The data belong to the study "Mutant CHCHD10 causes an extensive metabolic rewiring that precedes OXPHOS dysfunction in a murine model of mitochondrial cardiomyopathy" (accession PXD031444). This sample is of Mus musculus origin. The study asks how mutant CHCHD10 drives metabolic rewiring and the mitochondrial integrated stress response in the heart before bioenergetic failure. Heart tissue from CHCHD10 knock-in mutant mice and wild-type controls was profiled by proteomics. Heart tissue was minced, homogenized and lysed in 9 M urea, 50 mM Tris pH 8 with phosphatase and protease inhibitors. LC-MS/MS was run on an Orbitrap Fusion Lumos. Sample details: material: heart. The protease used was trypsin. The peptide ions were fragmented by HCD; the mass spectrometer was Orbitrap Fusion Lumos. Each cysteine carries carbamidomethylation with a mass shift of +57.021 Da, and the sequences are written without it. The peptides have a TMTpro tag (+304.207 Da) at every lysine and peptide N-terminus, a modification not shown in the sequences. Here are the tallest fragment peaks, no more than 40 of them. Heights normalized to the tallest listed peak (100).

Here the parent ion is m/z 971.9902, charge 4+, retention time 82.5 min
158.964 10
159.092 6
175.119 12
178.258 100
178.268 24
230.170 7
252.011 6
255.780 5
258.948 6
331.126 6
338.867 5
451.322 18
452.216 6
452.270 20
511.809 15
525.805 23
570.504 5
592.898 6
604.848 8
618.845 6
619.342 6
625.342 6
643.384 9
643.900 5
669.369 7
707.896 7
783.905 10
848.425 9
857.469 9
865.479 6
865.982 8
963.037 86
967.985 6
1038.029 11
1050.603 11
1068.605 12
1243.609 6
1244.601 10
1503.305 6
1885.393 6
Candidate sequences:
- RGTGINFWTNDEDETDVSEEVKEALHER (prob. 0.90)
Modifications: only the fixed ones; Molecular formula: C154[13C]14H260N42[15N]4O59; Error: +5.3 ppm; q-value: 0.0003
Explained peaks:
ion	m/z
y1	175.119
y5	625.342
y8²⁺	643.384
y9²⁺	707.896
y12²⁺	865.479
y15²⁺	1038.029
b6²⁺	452.270
b7	1050.603
b7²⁺	525.805
b8²⁺	618.845
b9²⁺	669.369
b11²⁺	783.905
b12²⁺	848.425
internal TND	331.126
immonium W	159.092
b8²⁺ isotope	619.342
y12²⁺ isotope	865.982